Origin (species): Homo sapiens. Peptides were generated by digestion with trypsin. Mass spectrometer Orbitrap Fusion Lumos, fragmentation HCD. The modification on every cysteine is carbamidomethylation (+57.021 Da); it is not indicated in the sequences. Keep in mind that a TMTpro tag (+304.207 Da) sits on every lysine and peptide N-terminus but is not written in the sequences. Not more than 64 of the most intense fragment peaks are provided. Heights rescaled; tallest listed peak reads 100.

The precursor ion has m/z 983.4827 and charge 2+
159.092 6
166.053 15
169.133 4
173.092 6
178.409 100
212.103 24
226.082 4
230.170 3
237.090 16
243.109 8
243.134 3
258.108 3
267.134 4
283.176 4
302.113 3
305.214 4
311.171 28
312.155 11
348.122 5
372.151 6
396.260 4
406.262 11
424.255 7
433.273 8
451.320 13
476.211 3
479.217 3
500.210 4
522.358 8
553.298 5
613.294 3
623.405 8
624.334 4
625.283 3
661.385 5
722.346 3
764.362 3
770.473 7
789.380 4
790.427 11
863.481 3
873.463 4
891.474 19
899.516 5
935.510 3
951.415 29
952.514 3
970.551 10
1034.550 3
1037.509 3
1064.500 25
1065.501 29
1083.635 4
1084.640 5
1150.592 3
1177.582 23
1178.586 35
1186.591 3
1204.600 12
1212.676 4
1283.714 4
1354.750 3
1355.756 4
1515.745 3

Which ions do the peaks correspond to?
mz,ion
166.053,y1
173.092,y2-CH4SO
237.090,y2
305.214,cleaved tag
311.171,internal PNV
348.122,y3-H2O
424.255,internal IPNV
433.273,b1
479.217,y4
553.298,internal PNVLE
624.334,internal PNVLEA
722.346,b3
789.380,y7
951.415,b5
1064.500,b6
1065.501,b6 13C
1177.582,b7

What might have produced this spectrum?
QCENDIIPNVLEAM[+15.9949] (99%)

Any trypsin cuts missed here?
It has none.

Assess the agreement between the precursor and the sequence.
Calculated m/z: 983.4827; error: 0.0 ppm.

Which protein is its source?
Mitochondrial import inner membrane translocase subunit TIM44 (TIMM44, O43615), residues 318 to 331.